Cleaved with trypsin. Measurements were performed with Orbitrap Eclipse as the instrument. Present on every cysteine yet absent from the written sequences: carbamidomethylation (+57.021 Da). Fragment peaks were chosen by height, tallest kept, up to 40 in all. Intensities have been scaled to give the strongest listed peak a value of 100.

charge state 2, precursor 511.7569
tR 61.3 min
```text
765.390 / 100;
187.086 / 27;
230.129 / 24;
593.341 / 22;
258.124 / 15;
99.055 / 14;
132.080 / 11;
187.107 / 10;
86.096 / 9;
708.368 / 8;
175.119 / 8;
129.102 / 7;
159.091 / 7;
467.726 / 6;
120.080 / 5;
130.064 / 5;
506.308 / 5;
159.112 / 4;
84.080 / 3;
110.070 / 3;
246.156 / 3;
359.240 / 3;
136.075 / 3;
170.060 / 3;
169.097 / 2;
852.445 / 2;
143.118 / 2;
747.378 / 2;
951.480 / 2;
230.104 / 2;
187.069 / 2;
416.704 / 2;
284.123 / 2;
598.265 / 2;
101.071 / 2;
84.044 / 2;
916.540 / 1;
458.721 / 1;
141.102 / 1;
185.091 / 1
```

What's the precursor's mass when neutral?
1021.499 Da, found by subtracting 1.00728 from the m/z and multiplying the difference by 2.

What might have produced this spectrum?
1. AWGDSFIAR (prob. 99%)

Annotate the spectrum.
y7 765.390 | a2 230.129 | y5 593.341 | b2 258.124 | L/I immonium 86.096 | y6 708.368 | y1 175.119 | W immonium 159.091 | y8-NH3²⁺ 467.726 | F immonium 120.080 | y4 506.308 | y2 246.156 | y3 359.240 | y7-H2O 747.378

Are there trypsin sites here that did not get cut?
No missed cleavages.

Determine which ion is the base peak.
The identity of the m/z 765.390 peak is y7: the last 7 residues (GDSFIAR), charge 1+.